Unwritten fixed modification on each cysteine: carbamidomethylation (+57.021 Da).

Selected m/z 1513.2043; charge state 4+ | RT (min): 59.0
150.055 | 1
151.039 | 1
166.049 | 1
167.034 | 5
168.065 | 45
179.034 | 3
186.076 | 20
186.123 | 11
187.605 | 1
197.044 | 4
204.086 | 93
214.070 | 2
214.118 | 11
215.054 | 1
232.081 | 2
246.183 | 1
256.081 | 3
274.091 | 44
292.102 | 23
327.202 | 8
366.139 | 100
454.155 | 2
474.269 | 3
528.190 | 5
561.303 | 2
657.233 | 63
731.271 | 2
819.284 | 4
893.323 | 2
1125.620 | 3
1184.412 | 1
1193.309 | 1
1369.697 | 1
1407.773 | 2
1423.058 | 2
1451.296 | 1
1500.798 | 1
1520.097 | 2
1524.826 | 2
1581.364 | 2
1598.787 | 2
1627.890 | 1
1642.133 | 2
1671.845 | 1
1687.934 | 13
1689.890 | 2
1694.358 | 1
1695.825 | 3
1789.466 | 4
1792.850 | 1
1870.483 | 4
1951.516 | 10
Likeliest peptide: no reliable match

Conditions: Peptides were generated by digestion with trypsin. Precursors were fragmented using HCD.